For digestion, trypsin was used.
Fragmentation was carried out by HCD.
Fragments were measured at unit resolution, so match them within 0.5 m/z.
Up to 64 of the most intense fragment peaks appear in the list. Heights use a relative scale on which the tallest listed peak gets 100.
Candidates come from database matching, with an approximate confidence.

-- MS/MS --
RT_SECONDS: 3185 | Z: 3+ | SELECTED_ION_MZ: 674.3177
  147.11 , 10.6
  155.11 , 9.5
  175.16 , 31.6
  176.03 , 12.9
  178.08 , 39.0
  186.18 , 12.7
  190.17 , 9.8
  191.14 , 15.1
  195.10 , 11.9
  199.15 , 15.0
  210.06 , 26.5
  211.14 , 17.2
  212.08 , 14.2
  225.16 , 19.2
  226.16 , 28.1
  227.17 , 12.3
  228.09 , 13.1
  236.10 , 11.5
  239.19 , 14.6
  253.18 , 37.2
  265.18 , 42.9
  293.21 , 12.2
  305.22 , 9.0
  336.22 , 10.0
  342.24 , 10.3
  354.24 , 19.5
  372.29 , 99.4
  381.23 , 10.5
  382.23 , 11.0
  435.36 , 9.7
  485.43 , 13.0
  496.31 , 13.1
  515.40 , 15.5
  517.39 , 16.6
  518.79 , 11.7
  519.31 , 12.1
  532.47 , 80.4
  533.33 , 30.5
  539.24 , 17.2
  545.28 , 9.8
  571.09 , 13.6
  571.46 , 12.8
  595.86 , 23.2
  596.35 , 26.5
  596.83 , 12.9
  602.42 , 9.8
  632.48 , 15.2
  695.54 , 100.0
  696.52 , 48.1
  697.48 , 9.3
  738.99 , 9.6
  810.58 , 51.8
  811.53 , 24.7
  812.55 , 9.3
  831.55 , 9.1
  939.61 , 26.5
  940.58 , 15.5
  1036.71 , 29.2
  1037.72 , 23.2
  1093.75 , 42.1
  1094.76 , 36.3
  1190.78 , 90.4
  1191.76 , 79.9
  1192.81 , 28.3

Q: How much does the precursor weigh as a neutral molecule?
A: 2019.931 Da [(m/z − 1.00728) × 3].

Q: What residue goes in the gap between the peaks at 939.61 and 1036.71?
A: Here the gap is 97.10, a match for proline (P) with its residue mass of 97.05.

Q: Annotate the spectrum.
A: [(175.16, "y1"), (435.36, "y3"), (532.47, "y4"), (695.54, "y5"), (810.58, "y6"), (939.61, "y7"), (1036.71, "y8"), (518.79, "y8++"), (1093.75, "y9"), (1190.78, "y10"), (595.86, "y10++"), (738.99, "y13++"), (293.21, "b2"), (545.28, "b4"), (831.55, "b7"), (515.40, "y4-NH3"), (265.18, "a2"), (517.39, "a4"), (533.33, "y4 iso1"), (696.52, "y5 iso1"), (811.53, "y6 iso1"), (940.58, "y7 iso1"), (1037.72, "y8 iso1"), (1094.76, "y9 iso1"), (1191.76, "y10 iso1")]

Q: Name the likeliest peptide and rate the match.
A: {"YEDHTGKPGPEDYPLFR": "secure, 99%"}

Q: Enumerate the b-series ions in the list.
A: b2, b4 and b7.